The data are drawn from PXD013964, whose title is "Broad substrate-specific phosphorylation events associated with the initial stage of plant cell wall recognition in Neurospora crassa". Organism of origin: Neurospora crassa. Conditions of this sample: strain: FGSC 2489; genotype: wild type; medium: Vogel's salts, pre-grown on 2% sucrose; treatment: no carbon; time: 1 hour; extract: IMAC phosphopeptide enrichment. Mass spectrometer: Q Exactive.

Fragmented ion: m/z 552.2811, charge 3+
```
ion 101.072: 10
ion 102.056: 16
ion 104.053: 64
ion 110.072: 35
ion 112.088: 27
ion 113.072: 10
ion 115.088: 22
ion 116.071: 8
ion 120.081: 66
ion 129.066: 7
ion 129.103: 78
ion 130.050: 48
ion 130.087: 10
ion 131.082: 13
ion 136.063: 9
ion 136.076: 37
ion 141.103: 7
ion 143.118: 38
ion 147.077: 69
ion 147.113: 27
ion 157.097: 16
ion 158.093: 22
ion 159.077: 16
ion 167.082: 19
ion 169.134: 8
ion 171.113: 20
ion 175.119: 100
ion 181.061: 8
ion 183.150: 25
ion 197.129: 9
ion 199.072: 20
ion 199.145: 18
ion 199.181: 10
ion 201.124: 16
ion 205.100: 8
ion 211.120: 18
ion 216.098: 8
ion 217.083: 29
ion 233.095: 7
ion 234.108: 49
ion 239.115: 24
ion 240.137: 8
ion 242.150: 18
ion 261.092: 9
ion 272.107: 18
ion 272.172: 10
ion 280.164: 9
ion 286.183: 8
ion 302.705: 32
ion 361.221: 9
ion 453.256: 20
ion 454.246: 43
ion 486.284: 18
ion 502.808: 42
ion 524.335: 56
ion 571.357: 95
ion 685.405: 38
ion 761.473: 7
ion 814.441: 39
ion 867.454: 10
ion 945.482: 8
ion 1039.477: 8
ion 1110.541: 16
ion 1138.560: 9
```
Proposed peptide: no reliable match